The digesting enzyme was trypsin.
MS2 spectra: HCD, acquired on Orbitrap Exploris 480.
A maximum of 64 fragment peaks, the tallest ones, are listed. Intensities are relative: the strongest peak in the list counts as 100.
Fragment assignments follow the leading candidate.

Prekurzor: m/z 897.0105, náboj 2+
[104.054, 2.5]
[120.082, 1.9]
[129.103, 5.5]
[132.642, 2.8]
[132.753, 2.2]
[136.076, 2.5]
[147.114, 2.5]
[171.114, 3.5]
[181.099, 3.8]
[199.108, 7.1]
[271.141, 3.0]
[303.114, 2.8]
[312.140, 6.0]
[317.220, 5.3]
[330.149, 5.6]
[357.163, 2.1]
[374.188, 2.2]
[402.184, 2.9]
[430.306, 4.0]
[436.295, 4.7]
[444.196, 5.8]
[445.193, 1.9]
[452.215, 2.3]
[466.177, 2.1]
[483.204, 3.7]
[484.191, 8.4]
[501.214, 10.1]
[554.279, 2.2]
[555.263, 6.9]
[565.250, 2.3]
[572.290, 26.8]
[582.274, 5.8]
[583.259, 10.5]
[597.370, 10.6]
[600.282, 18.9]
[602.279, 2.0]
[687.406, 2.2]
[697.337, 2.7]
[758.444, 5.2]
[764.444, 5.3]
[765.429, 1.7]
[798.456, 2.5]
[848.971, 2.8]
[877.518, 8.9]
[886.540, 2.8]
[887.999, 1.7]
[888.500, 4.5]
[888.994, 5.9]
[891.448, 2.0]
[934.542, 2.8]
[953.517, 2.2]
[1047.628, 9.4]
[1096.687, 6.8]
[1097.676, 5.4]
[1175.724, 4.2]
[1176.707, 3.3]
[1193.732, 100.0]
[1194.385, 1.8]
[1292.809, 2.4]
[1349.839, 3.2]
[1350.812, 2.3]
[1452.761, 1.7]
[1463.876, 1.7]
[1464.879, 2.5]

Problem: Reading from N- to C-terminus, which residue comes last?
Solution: The residue is lysine (K).

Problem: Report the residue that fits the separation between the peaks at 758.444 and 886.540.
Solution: Taking the difference yields 128.096, in agreement with lysine (K), residue mass 128.095.

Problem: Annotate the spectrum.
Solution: y1 +K (147.114), y3 +GL (317.220), y4 +I (430.306), y6 +QE (687.406), y7 +A (758.444), y8 +K (886.540), y10 +PL (1096.687), y11 +P (1193.732), y11++ (597.370), y12 +V (1292.809), y13 +G (1349.839), y14 +N (1463.876), b2 +PT (199.108), b3 +M (330.149), b4 +N (444.196), b5 +G (501.214), b6 +V (600.282), b7 +P (697.337), y1-H2O (129.103), y11-H2O (1175.724), y11-NH3 (1176.707), b2-H2O (181.099), b3-H2O (312.140), b5-H2O (483.204), b5-NH3 (484.191), b6-H2O (582.274), b6-NH3 (583.259), a2 (171.114), a6 (572.290), p-H2O++ (887.999), p-NH3++ (888.500), NGV internal (271.141), MNG internal (303.114), MNGV internal (402.184), PPLK internal (436.295), immonium M (104.054), p-NH3++ isotope (888.994), y14 isotope (1464.879)

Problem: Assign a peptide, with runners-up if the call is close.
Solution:
  PTMNGVPPLKAQEIGLK (prob. 99%)

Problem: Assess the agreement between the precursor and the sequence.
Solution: Taking 897.0031 as the calculated m/z, the error equals +8.2 ppm.